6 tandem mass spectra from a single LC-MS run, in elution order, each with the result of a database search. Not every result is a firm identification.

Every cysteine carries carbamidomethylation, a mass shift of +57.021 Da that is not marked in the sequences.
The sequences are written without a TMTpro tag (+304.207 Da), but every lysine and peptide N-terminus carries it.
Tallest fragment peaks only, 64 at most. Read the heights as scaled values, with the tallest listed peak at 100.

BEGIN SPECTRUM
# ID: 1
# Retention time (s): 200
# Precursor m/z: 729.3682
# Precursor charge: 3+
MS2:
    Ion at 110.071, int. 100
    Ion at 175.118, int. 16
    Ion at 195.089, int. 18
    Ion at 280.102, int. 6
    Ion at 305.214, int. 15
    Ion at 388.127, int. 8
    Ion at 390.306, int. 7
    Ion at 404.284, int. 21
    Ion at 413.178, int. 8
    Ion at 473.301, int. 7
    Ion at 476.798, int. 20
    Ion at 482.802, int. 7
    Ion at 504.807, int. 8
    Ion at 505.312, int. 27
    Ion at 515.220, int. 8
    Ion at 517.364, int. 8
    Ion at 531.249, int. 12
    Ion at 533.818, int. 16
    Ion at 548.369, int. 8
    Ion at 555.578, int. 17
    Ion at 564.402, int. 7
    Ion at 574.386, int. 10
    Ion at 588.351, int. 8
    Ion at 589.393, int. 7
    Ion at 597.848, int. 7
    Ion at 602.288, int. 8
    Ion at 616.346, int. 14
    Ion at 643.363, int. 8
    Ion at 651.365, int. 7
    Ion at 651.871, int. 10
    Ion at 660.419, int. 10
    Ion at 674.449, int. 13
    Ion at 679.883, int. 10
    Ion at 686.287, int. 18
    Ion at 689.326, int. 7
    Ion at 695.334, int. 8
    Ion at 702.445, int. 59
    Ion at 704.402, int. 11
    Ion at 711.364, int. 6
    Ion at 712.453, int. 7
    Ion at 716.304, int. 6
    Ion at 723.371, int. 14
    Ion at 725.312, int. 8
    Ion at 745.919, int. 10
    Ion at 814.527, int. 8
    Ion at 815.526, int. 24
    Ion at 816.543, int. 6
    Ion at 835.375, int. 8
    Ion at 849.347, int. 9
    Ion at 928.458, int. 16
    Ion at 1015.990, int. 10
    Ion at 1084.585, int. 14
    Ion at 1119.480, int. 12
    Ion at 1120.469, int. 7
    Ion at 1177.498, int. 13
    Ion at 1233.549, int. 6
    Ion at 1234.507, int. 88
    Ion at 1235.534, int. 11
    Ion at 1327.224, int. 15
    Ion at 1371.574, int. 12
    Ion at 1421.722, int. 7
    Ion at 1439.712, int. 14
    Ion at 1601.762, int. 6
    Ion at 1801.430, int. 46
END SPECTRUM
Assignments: 175.12 (y1 +R), 531.25 (y5), 602.29 (y6 +A), 689.33 (y7 +S), 849.35 (y8 +C), 1120.47 (y11 +PSS), 1177.50 (y12 +G), 1234.51 (y13 +G), 1371.57 (y14 +H), 686.29 (y14++), 835.38 (y17++ +GQL), 404.28 (b1 +V), 517.36 (b2 +L), 574.39 (b3 +G), 702.45 (b4 +Q), 815.53 (b5 +L), 476.80 (b6++ +H), 505.31 (b7++ +G), 533.82 (b8++ +G), 413.18 (y4-NH3), 674.45 (a4), 723.37 (p-H2O+++), 195.09 (int(HG)), 110.07 (Imm-H), 305.21 (whole tag)
Proposed sequence: VLGQLHGGPSSCSATGTN[Ammonia-loss]R
Reliability: moderate

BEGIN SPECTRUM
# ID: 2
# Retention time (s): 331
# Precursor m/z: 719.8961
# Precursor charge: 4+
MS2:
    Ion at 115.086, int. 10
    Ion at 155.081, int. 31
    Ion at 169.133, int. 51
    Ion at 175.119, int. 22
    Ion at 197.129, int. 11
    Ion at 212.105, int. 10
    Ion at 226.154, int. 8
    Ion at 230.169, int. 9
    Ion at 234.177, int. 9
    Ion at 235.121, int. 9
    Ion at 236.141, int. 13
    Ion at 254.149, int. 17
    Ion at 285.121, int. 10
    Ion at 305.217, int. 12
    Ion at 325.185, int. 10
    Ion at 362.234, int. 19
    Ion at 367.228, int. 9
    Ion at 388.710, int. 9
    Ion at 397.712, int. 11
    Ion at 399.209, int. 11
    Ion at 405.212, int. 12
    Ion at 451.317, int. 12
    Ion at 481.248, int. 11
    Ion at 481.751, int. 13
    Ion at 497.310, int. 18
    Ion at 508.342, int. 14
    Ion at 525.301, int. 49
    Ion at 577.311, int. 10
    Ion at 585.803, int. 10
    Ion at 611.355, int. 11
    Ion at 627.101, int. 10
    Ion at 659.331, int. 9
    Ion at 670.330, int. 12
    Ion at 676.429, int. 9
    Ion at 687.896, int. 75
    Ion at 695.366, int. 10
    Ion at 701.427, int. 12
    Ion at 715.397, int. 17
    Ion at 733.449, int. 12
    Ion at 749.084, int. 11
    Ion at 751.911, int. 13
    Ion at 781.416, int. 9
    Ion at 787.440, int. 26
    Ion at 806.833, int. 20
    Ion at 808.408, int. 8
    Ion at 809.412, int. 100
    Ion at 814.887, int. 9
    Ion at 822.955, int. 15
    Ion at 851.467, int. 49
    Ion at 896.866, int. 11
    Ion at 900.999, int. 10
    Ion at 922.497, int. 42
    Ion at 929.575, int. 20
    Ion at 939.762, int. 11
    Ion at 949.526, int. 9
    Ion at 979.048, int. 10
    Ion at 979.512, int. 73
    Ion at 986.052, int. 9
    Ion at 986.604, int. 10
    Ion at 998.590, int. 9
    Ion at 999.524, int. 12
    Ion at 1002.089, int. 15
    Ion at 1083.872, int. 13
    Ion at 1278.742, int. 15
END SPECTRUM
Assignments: 451.32 (y1 +K), 508.34 (y2 +G), 676.43 (y4 +PA), 733.45 (y5 +G), 367.23 (y5++), 929.58 (y7 +PV), 986.60 (y8 +G), 687.90 (y12++), 751.91 (y14++ +GA), 787.44 (y15++ +A), 822.96 (y16++ +A), 851.47 (y17++ +G), 901.00 (y18++ +V), 949.53 (y19++ +P), 362.23 (b1 +G), 525.30 (b2 +Y), 695.37 (b4 +P[Oxidation]G), 809.41 (b5 +N), 922.50 (b6 +I), 979.51 (b7 +G), 497.31 (a2), 781.42 (a5), 715.40 (p-H2O++++), 155.08 (int(GP)), 169.13 (int(PV-CO)), 197.13 (int(PV)), 254.15 (int(GPV)), 285.12 (int(P[Oxidation]GN)), 325.19 (int(PVGA))
Proposed sequence: GYP[Oxidation]GNIGPVGAAGAPGPHGPVGPAGK
Reliability: moderate

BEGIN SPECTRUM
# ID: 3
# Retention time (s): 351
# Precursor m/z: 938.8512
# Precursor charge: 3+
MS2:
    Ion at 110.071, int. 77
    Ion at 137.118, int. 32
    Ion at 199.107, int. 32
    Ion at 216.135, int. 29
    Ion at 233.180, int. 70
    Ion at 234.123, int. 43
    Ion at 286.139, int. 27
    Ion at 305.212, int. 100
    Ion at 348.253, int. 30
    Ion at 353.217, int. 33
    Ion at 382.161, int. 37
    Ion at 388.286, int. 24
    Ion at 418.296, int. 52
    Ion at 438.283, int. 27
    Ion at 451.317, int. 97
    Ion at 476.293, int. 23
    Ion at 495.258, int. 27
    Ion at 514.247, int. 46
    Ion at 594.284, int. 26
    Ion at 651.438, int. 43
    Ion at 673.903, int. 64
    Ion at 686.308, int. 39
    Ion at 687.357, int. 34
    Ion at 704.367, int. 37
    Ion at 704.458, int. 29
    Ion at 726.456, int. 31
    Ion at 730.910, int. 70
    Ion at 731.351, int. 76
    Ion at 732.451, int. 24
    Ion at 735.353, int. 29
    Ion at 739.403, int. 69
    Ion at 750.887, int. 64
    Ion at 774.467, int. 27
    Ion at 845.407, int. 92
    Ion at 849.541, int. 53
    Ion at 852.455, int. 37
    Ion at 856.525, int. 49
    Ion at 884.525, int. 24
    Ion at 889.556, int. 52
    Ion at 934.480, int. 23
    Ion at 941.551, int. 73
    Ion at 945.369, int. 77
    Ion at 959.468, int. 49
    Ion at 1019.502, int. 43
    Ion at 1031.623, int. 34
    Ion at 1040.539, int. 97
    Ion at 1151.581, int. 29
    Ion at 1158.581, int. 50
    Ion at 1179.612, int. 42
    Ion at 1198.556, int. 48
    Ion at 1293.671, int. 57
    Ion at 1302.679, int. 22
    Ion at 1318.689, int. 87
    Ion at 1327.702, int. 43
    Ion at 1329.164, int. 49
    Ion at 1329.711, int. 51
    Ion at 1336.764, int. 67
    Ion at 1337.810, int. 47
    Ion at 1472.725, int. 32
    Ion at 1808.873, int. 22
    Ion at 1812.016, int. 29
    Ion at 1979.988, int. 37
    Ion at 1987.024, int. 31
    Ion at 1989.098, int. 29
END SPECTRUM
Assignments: 451.32 (y1 +K), 651.44 (y3 +SI), 849.54 (y5 +PT), 1336.76 (y9), 594.28 (b2 +CE), 731.35 (b3 +H), 739.40 (b7++), 852.46 (b9++ +PE), 514.25 (b6-H2O++), 286.14 (int(PTS)), 110.07 (Imm-H), 305.21 (whole tag)
Proposed sequence: CEHNLSKPEFNPTSIK isolated at M+1
Reliability: moderate

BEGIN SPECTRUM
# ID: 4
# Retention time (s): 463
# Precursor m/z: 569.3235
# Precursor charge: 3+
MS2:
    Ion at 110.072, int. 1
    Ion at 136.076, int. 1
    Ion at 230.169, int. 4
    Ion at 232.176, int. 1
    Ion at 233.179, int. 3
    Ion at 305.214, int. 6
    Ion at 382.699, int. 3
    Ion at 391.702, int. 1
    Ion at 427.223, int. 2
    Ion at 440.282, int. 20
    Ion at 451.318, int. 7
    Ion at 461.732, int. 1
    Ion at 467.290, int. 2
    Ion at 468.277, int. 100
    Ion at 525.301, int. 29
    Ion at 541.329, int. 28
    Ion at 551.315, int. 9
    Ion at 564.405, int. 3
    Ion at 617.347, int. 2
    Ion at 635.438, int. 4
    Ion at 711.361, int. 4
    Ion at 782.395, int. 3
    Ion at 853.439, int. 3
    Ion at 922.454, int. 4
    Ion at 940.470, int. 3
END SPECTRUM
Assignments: 451.32 (y1 +K), 564.41 (y2 +I), 635.44 (y3 +A), 711.36 (b4), 782.40 (b5 +A), 853.44 (b6 +A), 940.47 (b7 +S), 922.45 (b7-H2O), 305.21 (whole tag)
Proposed sequence: FGDSAASMAIK
Reliability: high
PTMs: only the fixed ones | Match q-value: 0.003 | Protein: Hypoxia up-regulated protein 1 (HYOU1, Q9Y4L1) | Position in protein: 81-91 | Residues whose order the peaks leave open: F1-S4

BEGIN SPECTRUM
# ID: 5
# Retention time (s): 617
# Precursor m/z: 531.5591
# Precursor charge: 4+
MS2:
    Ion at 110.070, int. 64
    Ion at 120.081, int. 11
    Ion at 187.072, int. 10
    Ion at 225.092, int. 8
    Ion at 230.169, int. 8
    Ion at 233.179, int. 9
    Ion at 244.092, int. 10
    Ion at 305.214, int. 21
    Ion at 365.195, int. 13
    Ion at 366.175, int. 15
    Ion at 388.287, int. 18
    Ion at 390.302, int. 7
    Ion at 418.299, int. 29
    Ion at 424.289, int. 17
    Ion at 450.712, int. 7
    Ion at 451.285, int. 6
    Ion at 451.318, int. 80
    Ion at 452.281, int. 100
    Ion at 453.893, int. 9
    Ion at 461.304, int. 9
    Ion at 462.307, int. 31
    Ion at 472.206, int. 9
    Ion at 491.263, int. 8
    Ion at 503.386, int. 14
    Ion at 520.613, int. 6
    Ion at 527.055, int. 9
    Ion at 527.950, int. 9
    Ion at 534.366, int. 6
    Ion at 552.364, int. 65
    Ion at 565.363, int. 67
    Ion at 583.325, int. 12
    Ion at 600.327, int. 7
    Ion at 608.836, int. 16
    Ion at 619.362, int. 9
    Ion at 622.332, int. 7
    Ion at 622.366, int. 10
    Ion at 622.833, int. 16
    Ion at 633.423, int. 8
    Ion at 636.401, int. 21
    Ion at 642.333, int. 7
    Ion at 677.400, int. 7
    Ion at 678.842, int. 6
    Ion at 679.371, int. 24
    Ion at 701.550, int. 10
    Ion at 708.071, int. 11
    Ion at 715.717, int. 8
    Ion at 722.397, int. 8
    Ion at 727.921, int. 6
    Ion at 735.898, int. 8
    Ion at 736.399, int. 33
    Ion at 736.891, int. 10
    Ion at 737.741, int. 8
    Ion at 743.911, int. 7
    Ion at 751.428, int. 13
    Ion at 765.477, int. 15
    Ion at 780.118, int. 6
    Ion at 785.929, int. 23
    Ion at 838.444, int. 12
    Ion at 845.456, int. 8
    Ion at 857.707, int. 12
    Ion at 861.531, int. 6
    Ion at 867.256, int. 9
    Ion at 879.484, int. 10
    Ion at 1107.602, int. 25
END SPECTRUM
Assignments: 451.32 (y1 +K), 552.36 (y2 +T), 765.48 (y4 +NV), 622.37 (y8++), 743.91 (y10++ +DQ), 452.28 (b1 +F), 565.36 (b2 +I), 636.40 (b3 +A), 751.43 (b4 +D), 879.48 (b5 +Q), 1107.60 (b7 +LD), 622.83 (b8++ +H), 679.37 (b9++ +L), 736.40 (b10++ +N), 785.93 (b11++ +V), 633.42 (y3-H2O), 861.53 (y5-NH3), 677.40 (y9-H2O++), 424.29 (a1), 527.06 (p-NH3++++), 708.07 (p+++), 187.07 (int(AD)), 244.09 (int(DQ)), 365.20 (int(HLN)), 366.18 (int(LDH)), 472.21 (int(DQLD)), 110.07 (Imm-H), 120.08 (Imm-F), 305.21 (whole tag)
Proposed sequence: FIADQLDHLNVTK isolated at M+1
Reliability: very high
PTMs: only the fixed ones | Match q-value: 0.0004 | Protein: Large ribosomal subunit protein mL63 (MRPL57, Q9BQC6) | Position in protein: 87-99 | Residues whose order the peaks leave open: L6-D7

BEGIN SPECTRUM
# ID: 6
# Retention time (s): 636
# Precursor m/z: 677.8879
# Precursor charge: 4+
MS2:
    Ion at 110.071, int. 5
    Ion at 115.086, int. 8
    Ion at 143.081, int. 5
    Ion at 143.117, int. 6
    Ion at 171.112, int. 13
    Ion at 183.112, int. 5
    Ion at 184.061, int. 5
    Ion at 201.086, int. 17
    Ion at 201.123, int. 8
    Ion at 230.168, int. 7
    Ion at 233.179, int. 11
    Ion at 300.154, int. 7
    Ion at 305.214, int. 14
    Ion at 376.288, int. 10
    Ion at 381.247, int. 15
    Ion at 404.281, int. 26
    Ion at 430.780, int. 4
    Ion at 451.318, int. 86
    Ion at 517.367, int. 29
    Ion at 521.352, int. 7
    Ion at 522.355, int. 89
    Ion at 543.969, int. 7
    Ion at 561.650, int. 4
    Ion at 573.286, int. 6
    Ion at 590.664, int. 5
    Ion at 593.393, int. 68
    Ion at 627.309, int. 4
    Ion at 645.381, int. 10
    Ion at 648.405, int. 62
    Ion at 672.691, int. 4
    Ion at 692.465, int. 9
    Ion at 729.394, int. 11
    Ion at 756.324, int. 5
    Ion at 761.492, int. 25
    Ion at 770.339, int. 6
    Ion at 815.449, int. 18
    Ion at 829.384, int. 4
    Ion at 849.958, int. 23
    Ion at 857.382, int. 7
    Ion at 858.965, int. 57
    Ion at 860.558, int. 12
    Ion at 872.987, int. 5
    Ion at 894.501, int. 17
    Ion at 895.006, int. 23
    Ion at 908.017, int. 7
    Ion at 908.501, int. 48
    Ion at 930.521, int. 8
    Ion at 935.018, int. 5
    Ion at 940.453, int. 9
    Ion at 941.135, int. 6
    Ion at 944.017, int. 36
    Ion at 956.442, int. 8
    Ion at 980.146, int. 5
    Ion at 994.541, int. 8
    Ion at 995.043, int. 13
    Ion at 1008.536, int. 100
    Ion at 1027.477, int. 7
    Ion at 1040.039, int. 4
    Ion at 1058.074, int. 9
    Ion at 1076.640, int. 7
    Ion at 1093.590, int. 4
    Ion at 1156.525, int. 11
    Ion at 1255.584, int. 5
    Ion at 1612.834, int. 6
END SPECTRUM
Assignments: 451.32 (y1 +K), 522.36 (y2 +A), 593.39 (y3 +A), 692.47 (y4 +V), 404.28 (b1 +V), 517.37 (b2 +I), 648.41 (b3 +M), 761.49 (b4 +I), 860.56 (b5 +V), 1076.64 (b7 +TD), 645.38 (b9++ +GR), 815.45 (b12++ +PQD), 858.97 (b13++ +S), 908.50 (b14++ +V), 944.02 (b15++ +A), 1008.54 (b16++ +E), 1058.07 (b17++ +V), 1093.59 (b18++ +A), 849.96 (b13-H2O++), 935.02 (b15-H2O++), 376.29 (a1), 115.09 (int(AA-CO)), 143.08 (int(AA)), 143.12 (int(VA-CO)), 171.11 (int(VA)), 183.11 (int(VT-H2O)), 201.09 (int(AE)), 201.12 (int(VT)), 300.15 (int(VAE)), 305.21 (whole tag)
Proposed sequence: VIMIVTDGRPQDSVAEVAAK isolated at M+1
Reliability: very high
PTMs: only the fixed ones | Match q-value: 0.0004 | Protein: Matrilin-2 (MATN2, O00339) | Position in protein: 164-183 | Residues whose order the peaks leave open: T6-D7, G8-R9, P10-D12

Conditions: The specimen is from Homo sapiens. Experimental condition: run type: fraction series; material: spinal cord tissue; extract: high-pH reversed-phase peptide fraction; fraction: 05. Digestion: trypsin. MS2 spectra: HCD, acquired on Orbitrap Astral.